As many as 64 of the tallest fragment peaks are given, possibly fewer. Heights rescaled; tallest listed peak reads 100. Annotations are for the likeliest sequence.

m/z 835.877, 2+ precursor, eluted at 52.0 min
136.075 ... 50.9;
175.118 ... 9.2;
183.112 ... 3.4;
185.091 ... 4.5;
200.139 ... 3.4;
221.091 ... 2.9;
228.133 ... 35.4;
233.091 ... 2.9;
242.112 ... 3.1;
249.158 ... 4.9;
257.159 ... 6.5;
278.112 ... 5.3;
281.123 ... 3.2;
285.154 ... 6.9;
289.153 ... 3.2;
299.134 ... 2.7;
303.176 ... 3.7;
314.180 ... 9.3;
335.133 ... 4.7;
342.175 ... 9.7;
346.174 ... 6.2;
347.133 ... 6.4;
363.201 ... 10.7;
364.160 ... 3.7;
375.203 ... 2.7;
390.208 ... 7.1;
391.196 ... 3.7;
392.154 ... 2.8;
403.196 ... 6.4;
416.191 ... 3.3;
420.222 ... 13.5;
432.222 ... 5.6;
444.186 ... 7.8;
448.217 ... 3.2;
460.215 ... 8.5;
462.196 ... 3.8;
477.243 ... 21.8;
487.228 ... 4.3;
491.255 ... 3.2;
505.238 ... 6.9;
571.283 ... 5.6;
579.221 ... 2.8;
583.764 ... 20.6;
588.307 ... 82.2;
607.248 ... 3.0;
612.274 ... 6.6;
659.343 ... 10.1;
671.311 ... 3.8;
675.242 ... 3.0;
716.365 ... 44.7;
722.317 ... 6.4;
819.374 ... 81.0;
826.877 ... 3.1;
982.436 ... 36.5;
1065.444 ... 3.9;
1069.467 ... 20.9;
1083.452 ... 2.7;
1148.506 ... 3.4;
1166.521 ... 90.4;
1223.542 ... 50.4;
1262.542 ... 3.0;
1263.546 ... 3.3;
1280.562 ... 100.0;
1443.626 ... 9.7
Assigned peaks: none made
Assignment: no peptide assigned
Precursor neutral mass: 1669.739 Da

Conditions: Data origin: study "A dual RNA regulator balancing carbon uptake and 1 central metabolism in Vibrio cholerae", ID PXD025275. Species: Vibrio cholerae O1 biovar El Tor str. N16961. Enzymatic digestion was performed using trypsin. MS instrument: Q Exactive Plus | fragmentation: HCD.